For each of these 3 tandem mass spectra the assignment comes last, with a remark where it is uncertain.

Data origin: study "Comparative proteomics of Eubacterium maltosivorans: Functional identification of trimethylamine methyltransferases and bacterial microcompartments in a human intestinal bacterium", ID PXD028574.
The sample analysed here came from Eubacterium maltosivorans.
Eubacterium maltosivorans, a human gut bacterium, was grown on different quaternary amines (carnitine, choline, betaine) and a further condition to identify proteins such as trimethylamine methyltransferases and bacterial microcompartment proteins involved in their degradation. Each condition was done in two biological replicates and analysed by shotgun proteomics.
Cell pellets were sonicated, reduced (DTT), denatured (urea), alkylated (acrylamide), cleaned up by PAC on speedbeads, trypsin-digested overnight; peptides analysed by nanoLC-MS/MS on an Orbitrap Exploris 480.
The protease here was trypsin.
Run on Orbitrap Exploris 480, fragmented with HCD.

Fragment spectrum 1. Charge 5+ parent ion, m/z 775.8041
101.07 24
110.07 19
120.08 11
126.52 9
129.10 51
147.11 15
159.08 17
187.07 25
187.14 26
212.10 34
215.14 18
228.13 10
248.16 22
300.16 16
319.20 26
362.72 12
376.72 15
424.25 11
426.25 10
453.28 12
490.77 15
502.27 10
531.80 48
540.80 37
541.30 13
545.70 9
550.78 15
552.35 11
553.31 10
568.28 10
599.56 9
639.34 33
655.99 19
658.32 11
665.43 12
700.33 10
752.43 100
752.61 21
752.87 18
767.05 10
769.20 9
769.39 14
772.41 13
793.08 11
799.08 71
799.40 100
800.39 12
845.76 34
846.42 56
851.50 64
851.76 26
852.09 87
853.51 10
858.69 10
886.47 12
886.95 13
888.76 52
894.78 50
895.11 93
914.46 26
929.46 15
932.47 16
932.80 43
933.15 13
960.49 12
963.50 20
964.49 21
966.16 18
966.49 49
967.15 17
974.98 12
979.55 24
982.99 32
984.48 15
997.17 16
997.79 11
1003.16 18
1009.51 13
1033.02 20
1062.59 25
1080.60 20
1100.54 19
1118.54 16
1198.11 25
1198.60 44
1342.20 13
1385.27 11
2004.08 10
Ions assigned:
y1 +K: 147.11
y2 +T: 248.16
y3 +A: 319.20
y9: 963.50
y10 +H: 1100.54
y10(2+): 550.78
y18(2+): 914.46
y19(2+) +H: 982.99
y23(2+): 1198.11
y23(3+): 799.08
y25(3+) +GT: 851.76
y26(3+) +E: 894.78
y27(3+) +L: 932.47
y28(3+) +T: 966.16
b2 +DA: 187.07
b3 +L: 300.16
b6 +KPN: 639.34
b7 +L: 752.43
b7(2+): 376.72
b8 +V: 851.50
b8(2+): 426.25
b9 +Q: 979.55
b10 +T: 1080.60
b10(2+): 540.80
y1-18: 129.10
y15-17(2+): 800.39
b10-18: 1062.59
b10-18(2+): 531.80
a2: 159.08
precursor-17(5+): 772.41
int(TL-28): 187.14
int(PN): 212.10
int(TL): 215.14
int(NL): 228.13
int(PNLV): 424.25
int(LKPN): 453.28
Imm-Q: 101.07
Imm-H: 110.07
Imm-F: 120.08
y26(3+) M+1: 895.11
y28(3+) M+1: 966.49
y23(2+) M+1: 1198.60
ID: DALKPNLVQTLEGTPSFVHGGPFANIAHGC[Propionamide]NSVIATK
Conf.: 0.35
Other contenders: other 0.65

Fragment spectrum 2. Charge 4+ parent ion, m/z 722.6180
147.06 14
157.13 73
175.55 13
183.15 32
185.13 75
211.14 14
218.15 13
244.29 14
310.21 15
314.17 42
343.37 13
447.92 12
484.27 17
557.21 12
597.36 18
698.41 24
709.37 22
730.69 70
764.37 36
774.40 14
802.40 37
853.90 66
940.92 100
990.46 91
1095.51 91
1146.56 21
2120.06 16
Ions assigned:
y2 +AK: 218.15
y13(2+): 709.37
y15(2+) +GE: 802.40
y16(2+) +C: 853.90
y17(2+) +C[Propionamide]: 940.92
y18(2+) +V: 990.46
y20(2+) +PI: 1095.51
y20(3+): 730.69
y21(3+) +T: 764.37
b2 +AL: 185.13
b3 +E: 314.17
b5 +LG: 484.27
b6 +L: 597.36
b7 +T: 698.41
a2: 157.13
int(PI-28): 183.15
int(PI): 211.14
int(PIV): 310.21
ID: ALELGLTPIVC[Propionamide]CGETLEEREGGKAEAK
Conf.: 0.40
Other contenders: other 0.60

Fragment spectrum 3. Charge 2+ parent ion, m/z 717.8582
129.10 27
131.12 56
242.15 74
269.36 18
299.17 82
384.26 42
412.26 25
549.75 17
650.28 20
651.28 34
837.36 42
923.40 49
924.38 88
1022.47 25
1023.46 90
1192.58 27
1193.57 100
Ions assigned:
y7: 651.28
y8 +W: 837.36
y9 +S: 924.38
y10 +V: 1023.46
y12 +GI: 1193.57
b2 +LQ: 242.15
b3 +G: 299.17
b4 +I: 412.26
y1-18: 129.10
a4: 384.26
ID: LQGIVSWGSGCAQ[Deamidated]K
Conf.: 0.80
Other contenders: other 0.20